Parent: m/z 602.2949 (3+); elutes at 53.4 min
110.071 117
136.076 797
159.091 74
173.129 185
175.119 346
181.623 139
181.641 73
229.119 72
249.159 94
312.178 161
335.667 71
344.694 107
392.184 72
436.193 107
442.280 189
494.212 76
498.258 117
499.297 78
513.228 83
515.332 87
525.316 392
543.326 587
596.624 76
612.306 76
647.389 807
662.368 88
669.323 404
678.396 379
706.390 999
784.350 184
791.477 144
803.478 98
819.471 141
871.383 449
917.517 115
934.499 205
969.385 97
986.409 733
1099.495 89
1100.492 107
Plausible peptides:
#1 RTALTYIDSDGNWHR - very strong, 99%
Elemental formula: C78H117N25O25
Intensity explained: 79%
Bond coverage: 11 of 14
Precursor neutral mass: 1803.863 Da
Fragment annotation: 175.119 y1 | 312.178 y2 | 498.258 y3 | 612.306 y4 | 669.323 y5 | 784.350 y6 | 871.383 y7 | 436.193 y7++ | 986.409 y8 | 1099.495 y9 | 442.280 b4 | 543.326 b5 | 706.390 b6 | 819.471 b7 | 934.499 b8 | 969.385 y8-NH3 | 525.316 b5-H2O | 344.694 b6-H2O++ | 515.332 a5 | 678.396 a6 | 791.477 a7 | 596.624 precursor-NH3+++ | 229.119 ID internal | 392.184 YID internal | 110.071 immonium H | 136.076 immonium Y | 159.091 immonium W | 1100.492 y9 13C

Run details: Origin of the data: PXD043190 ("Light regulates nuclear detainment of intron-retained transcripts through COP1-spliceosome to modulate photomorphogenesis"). Sample origin: Arabidopsis thaliana. Protein cleavage by trypsin. Spectra were recorded on Orbitrap Fusion using HCD fragmentation.